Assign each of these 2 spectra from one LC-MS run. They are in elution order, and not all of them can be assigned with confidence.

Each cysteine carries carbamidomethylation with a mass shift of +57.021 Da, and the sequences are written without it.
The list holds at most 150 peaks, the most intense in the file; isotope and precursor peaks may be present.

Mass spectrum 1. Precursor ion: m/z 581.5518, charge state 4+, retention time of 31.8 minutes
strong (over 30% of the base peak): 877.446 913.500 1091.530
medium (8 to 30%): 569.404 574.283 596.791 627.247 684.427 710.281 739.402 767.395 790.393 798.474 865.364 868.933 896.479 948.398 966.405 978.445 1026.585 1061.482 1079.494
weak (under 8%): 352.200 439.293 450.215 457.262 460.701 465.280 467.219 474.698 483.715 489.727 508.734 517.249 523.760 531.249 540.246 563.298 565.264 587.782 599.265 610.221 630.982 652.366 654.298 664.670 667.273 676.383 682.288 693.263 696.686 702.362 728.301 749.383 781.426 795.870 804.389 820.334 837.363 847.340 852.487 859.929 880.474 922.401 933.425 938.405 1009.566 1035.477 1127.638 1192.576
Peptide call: unidentified

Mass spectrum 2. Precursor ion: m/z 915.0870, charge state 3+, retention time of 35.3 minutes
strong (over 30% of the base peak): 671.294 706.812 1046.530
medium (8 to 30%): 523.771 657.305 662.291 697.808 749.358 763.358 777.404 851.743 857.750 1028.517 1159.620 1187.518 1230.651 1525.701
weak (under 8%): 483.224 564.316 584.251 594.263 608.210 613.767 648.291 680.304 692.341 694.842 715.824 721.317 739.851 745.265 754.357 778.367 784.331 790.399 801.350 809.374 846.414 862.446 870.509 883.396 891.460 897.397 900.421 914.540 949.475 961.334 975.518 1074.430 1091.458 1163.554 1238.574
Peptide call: no reliable match

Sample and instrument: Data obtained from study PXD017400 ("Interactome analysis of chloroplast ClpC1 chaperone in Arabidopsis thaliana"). The sample was sourced from Arabidopsis thaliana. Sample conditions: material: rosette leaf, StrepTactin affinity eluate. Enzyme used for proteolysis: trypsin. Measurements were performed with Q Exactive as the instrument.